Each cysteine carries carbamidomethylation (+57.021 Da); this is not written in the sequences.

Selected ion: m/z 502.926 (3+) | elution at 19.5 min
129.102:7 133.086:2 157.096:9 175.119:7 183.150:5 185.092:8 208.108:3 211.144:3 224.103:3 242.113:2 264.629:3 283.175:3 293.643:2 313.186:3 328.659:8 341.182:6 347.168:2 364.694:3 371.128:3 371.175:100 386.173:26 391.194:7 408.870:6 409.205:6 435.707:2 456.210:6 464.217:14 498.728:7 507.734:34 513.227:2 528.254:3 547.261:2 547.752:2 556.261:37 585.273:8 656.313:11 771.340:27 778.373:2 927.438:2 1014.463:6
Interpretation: GPKIPSGVDAGHSER (confidence 0.99)
Modifications: none; Monoisotopic mass: 1505.7587 Da; Cleavages seen: 11 of 14; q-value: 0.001; From protein: Alpha-crystallin A chain (CRYAA, P02470); Protein positions: 143-157; Measured neutral mass: 1505.756 Da; Termini: one end was not made by the enzyme
Fragment matches:
* 175.119 = y1 +R
* 391.194 = y3 +SE
* 528.254 = y4 +H
* 264.629 = y4++
* 585.273 = y5 +G
* 656.313 = y6 +A
* 328.659 = y6++
* 771.340 = y7 +D
* 386.173 = y7++
* 435.707 = y8++ +V
* 927.438 = y9 +G
* 464.217 = y9++
* 1014.463 = y10 +S
* 507.734 = y10++
* 556.261 = y11++ +P
* 408.870 = y12+++ +I
* 283.175 = b3 +GPK
* 498.728 = y10-H2O++
* 547.261 = y11-H2O++
* 547.752 = y11-NH3++
* 133.086 = b3-H2O++
* 129.102 = internal GV-CO
* 157.096 = internal GV
* 183.150 = internal IP-CO
* 185.092 = internal PS
* 211.144 = internal IP
* 224.103 = internal PSG-H2O
* 242.113 = internal PSG
* 341.182 = internal PSGV
* 456.210 = internal PSGVD
* 409.205 = y12+++ isotope

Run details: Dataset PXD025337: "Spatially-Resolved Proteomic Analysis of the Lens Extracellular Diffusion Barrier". The material is from Bos taurus. The sample: material: lens cortex (laser capture microdissected). Protease used: trypsin. Fragmentation by HCD; spectra measured on Q Exactive Plus.